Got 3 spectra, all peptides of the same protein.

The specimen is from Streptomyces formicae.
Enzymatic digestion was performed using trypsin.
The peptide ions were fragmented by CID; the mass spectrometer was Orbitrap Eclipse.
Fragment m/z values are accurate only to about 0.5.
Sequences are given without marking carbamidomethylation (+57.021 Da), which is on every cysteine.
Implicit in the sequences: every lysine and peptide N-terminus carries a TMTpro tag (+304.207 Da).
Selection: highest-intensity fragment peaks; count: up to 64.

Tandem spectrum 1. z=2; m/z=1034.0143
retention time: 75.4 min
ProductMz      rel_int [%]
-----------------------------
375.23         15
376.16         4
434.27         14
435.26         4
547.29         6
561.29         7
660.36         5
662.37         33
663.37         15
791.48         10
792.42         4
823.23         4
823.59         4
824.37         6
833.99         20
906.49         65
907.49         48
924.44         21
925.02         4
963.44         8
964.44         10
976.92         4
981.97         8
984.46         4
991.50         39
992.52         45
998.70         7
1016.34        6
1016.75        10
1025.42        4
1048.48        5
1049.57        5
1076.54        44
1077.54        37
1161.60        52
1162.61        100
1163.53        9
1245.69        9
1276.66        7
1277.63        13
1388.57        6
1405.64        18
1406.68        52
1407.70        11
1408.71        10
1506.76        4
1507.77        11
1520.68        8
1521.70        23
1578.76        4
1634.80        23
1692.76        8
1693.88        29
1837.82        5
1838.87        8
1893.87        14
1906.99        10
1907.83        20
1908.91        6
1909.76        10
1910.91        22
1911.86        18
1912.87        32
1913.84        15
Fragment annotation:
y3 375.23
y3 isotope 376.16
b1 434.27
b1 isotope 435.26
b2 547.29
y5 561.29
y6 660.36
b3 662.37
b3 isotope 663.37
b4 791.48
b4 isotope 792.42
y7 823.59
b5 906.49
b5 isotope 907.49
b6 963.44
y9 991.50
a7 1048.48
b7 1076.54
b7 isotope 1077.54
y11 1161.60
y12 1276.66
y13-NH3 1388.57
y13 1405.64
b10 1407.70
b10 isotope 1408.71
b11 1506.76
y14 1520.68
b13 1692.76
Proposed sequence: EIDEDGLPAYVADAER, 0.99

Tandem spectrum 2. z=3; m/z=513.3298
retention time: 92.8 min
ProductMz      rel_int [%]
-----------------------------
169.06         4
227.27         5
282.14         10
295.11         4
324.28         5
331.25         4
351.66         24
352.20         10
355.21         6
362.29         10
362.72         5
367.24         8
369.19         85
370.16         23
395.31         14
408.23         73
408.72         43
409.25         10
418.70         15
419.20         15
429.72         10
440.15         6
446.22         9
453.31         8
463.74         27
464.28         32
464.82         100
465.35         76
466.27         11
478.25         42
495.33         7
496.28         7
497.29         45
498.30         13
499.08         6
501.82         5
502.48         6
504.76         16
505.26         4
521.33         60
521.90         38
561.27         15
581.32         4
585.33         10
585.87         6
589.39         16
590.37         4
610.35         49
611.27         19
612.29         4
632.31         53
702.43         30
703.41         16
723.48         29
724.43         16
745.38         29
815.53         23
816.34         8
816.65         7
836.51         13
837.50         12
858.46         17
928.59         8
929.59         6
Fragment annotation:
y3-NH3 352.20
y6²⁺ 362.72
y3 369.19
y3 isotope 370.16
b5²⁺ 408.23
y7²⁺ 419.20
b6²⁺ 464.82
y4 497.29
y4 isotope 498.30
b7²⁺ 521.33
b8²⁺ 585.33
b3 589.39
b3 isotope 590.37
y5 610.35
y5 isotope 611.27
b4 702.43
b4 isotope 703.41
y6 723.48
y6 isotope 724.43
b5 815.53
b5 isotope 816.34
y7 836.51
b6 928.59
b6 isotope 929.59
Proposed sequence: GNLLILIQPPR, 0.99

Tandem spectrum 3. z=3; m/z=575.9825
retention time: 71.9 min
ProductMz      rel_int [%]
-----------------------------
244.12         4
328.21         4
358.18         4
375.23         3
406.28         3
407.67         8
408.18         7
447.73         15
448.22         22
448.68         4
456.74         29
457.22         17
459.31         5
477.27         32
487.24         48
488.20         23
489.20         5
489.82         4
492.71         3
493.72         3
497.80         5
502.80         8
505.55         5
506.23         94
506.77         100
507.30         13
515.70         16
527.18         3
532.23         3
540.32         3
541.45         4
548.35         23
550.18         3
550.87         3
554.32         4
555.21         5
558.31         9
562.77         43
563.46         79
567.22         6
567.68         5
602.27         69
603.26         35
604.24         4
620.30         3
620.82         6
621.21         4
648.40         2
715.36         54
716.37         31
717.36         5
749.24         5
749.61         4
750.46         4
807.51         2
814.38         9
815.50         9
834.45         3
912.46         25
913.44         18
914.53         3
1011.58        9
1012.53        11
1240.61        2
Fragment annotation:
y4²⁺ 244.12
y6²⁺ 358.18
y7²⁺ 407.67
b5²⁺ 456.74
y4 487.24
b6²⁺ 506.77
b7²⁺ 562.77
y5 602.27
y5 isotope 603.26
b3 648.40
y6 715.36
y6 isotope 716.37
y7 814.38
b5 912.46
b5 isotope 913.44
b6 1011.58
Proposed sequence: LTETYVLDPTNR, 0.99

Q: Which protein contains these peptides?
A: CobN component of cobalt chelatase involved in B12 biosynthesis (KY5_6081c, A0A291QHA5).

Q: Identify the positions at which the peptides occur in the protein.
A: EIDEDGLPAYVADAER (357-372), GNLLILIQPPR (536-546), LTETYVLDPTNR (1202-1213).

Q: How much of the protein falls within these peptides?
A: Covered residues: 39/1266 (3%).